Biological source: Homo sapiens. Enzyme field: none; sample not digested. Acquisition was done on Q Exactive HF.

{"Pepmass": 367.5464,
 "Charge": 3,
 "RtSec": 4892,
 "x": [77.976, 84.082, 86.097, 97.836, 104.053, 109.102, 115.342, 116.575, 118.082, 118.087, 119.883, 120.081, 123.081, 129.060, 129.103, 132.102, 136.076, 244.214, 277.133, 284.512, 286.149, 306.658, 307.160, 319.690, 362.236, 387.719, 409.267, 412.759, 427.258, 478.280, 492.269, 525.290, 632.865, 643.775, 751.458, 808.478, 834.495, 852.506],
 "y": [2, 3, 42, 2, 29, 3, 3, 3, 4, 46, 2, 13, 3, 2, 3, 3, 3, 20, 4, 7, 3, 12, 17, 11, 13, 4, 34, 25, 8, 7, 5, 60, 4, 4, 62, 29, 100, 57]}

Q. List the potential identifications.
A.
1. RRPDLLTMV (0.99)

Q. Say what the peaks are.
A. 86.097 -> L/I immonium; 104.053 -> M immonium; 118.087 -> y1; 319.690 -> b5++; 525.290 -> b4; 751.458 -> b6; 834.495 -> b7-H2O; 852.506 -> b7

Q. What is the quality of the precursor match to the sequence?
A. With a calculated m/z of 367.5463, the error comes to +0.2 ppm.

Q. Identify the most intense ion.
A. The identity of the m/z 834.495 peak is b7-H2O: the first 7 residues (RRPDLLT), charge 1+ after loss of water.

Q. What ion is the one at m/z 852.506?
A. You are looking at b7 at m/z 852.506, which corresponds to the first 7 residues (RRPDLLT), charge 1+.

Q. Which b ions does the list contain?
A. b4, b5, b6 and b7.